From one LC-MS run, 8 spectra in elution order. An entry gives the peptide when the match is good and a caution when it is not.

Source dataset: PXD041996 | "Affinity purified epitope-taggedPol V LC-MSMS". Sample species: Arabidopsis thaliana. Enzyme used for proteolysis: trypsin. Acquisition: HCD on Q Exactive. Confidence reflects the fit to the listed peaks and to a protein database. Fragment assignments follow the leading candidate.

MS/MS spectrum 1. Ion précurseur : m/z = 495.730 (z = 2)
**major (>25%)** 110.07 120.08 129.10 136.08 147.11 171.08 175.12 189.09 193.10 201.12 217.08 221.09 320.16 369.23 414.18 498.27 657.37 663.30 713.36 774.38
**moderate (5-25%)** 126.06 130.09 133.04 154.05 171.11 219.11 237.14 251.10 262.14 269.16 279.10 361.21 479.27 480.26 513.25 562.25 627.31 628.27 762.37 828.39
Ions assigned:
189.09,a2
217.08,b2
414.18,int FEH
774.38,y6
498.27,y4
110.07,Imm-H
120.08,Imm-F
147.11,y1
129.10,y1-H2O
262.14,y2
130.09,y1-NH3
361.21,y3
627.31,y5
513.25,int FEHV
480.26,y4-H2O
Best hit: SEFEHVDK (prob. 99%)
Observed mass: 989.445 Da

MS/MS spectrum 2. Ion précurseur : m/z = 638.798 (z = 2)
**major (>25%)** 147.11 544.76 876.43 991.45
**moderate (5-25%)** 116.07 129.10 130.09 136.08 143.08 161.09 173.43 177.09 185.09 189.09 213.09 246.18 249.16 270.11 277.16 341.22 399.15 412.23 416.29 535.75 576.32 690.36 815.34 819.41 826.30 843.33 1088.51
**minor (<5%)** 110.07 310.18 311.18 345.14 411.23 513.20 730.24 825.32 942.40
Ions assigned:
544.76,y10++
991.45,y9
876.43,y8
147.11,y1
213.09,int PD
161.09,a2
1088.51,y10
189.09,b2
690.36,y6
185.09,int PD-CO
535.75,y10-H2O++
129.10,y1-H2O
246.18,y2
130.09,y1-NH3
399.15,int PDGE
576.32,y5
416.29,y4
270.11,int PDG
819.41,y7
513.20,int PDGEN
Best hit: STPDGENC[+57.0215]GLVK (prob. 99%)
Observed mass: 1275.581 Da

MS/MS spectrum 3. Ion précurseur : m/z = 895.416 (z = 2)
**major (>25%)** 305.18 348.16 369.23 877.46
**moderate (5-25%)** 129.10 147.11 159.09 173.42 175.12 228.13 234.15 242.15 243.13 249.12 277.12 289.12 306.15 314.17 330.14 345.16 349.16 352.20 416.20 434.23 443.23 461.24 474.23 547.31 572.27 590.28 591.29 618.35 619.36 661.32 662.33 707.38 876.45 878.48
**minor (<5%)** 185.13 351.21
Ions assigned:
234.15,y2
547.31,y5
228.13,b2
129.10,y1-H2O
147.11,y1
Best hit: INMTC[+57.0215]VNHDTGVVDSK (prob. 70%) or something else (prob. 30%)
Observed mass: 1788.817 Da

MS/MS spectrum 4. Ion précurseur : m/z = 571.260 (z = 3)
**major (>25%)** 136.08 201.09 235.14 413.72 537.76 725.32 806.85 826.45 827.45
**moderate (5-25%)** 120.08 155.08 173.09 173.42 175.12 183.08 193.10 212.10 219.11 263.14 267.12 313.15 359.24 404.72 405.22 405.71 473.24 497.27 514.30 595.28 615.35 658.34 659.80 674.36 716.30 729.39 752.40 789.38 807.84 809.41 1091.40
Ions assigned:
725.32,y12++
136.08,Imm-Y
201.09,int AE
537.76,y9++
235.14,a2
806.85,y13++
359.24,y3
175.12,y1
183.08,int AE-H2O
173.09,int AE-CO
659.80,y11++
263.14,b2
595.28,y10++
473.24,y8++
789.38,y7
Best hit: VYMEDERDAEDAIR (prob. 99%)
Observed mass: 1710.758 Da

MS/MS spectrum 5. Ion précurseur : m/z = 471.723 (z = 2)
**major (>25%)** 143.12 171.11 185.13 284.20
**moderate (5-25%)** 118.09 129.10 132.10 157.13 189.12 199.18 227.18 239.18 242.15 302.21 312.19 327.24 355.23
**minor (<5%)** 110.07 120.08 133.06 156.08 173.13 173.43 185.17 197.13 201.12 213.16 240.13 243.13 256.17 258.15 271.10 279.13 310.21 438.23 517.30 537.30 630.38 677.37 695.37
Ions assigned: nothing assigned
Best hit: unassigned
Observed mass: 941.431 Da

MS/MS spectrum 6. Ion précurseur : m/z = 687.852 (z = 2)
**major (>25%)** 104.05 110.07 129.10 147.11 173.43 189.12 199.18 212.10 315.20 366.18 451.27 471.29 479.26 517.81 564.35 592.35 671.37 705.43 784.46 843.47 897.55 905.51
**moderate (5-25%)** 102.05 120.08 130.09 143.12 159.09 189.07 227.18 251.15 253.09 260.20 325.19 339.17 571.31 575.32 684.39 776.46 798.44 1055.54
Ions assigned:
189.12,y2
104.05,Imm-M
684.39,b6
102.05,Imm-E
571.31,b5
1055.54,b9
798.44,b7
Best hit: KALEEINQEMGL (prob. 90%)
Observed mass: 1373.689 Da

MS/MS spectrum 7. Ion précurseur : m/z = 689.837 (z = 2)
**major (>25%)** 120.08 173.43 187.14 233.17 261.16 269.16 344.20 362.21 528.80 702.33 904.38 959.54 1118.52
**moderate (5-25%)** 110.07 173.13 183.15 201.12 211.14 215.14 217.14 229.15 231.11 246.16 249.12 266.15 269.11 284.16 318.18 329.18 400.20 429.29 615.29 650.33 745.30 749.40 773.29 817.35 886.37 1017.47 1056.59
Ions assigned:
120.08,Imm-F
233.17,a2
904.38,y8
261.16,b2
269.16,y2
187.14,int TL-CO
344.20,b3-H2O
362.21,b3
1118.52,y10
702.33,y6
110.07,Imm-H
817.35,y7
400.20,y3
1017.47,y9
215.14,int TL
615.29,y5
249.12,int FT
886.37,y8-H2O
201.12,int LS
269.11,int MH
173.13,int LS-CO
231.11,int FT-H2O
Best hit: LFTLSDSSQMHI (prob. 99%)
Observed mass: 1377.659 Da

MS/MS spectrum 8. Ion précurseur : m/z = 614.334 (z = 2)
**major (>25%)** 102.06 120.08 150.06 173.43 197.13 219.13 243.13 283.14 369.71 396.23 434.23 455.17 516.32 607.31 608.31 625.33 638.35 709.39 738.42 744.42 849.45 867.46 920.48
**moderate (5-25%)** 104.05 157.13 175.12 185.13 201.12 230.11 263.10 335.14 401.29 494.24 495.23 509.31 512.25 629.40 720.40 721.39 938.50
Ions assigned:
625.33,b6
283.14,int PGQ
219.13,y2
102.06,Imm-E
867.46,b8
638.35,int PGQLLE
608.31,b6-NH3
738.42,b7
396.23,int PGQL
849.45,b8-H2O
920.48,b9-H2O
201.12,y2-H2O
230.11,b2
509.31,int PGQLL
720.40,b7-H2O
938.50,b9
512.25,b5
721.39,b7-NH3
494.24,b5-H2O
495.23,b5-NH3
Best hit: QTPGQLLEAALS (prob. 99%)
Observed mass: 1226.653 Da